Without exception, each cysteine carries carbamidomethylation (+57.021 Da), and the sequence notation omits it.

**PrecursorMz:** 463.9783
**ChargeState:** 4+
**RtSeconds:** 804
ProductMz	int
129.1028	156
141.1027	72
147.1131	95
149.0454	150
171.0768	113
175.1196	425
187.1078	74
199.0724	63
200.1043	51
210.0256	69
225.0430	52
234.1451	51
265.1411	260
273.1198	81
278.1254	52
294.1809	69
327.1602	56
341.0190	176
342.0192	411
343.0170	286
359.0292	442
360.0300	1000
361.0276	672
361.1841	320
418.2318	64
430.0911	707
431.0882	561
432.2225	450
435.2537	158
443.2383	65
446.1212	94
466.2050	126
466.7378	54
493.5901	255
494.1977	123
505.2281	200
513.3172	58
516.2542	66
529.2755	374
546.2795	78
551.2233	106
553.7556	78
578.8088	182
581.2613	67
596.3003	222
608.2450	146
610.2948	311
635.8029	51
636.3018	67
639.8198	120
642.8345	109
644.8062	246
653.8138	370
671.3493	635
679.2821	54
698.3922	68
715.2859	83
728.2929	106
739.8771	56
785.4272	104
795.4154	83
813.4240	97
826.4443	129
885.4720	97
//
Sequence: ESSAHGGASSRPISPAADR
Match probability: 0.99
Theoretical neutral mass: 1851.8824 Da
Precursor mass error: +0.9 ppm
Matched intensity: 39%
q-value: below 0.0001
Species: Gibberella zeae
Order not fixed by the main ion series: E1-S2, S3-A4, G7-A8, S9-R11, P12-S14, A17-D18
Peak labels: 175.1196 y1; 199.0724 b2-H2O; 265.1411 y5^2; 273.1198 y2-NH3; 361.1841 y3; 432.2225 y4; 493.5901 y15^3; 494.1977 b5-H2O; 505.2281 b11-H2O^2; 529.2755 y5; 546.2795 y17^3; 551.2233 b6-H2O; 553.7556 b12-H2O^2; 578.8088 y11^2; 608.2450 b7-H2O; 610.2948 b13-H2O^2; 642.8345 y13^2; 653.8138 b14-H2O^2; 671.3493 y14^2; 679.2821 b8-H2O; 739.8771 y15^2; 826.4443 y8

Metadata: Species of origin: Fusarium graminearum. Experimental condition: extract: stress granule-enriched fraction. The proteins had been digested by trypsin. For these measurements the instrument was Q Exactive.